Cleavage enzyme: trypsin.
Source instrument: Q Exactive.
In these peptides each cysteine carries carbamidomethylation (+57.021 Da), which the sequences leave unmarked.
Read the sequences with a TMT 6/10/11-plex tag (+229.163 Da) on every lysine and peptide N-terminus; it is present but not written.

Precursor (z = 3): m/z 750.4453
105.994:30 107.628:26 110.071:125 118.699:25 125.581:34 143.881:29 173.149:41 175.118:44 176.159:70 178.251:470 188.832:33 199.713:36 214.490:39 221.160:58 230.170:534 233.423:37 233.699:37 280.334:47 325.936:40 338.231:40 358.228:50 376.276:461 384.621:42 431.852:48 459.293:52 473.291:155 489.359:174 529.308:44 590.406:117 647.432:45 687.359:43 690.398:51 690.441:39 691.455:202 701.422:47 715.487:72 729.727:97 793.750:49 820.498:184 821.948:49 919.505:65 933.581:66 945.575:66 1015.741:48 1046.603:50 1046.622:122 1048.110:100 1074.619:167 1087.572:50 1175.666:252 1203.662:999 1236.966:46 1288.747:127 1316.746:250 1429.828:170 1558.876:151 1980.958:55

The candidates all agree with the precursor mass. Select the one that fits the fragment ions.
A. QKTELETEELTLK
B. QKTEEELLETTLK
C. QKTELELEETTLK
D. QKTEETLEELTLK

B, peptide QKTEEELLETTLK. In terms of matched b and y ions, the counts are 8 for A, 15 for B, 11 for C and 10 for D.

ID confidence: 0.99
Fragment ions: 230.17 cleaved tag, 358.23 b1, 376.28 y1, 473.29 b4^2, 489.36 y2, 590.41 y3, 691.46 y4, 715.49 b2, 820.50 y5, 821.95 b10-17^2, 933.58 y6, 945.58 b4, 1046.62 a5, 1074.62 b5, 1175.67 a6, 1203.66 b6, 1288.75 a7, 1316.75 b7, 1429.83 b8, 1558.88 b9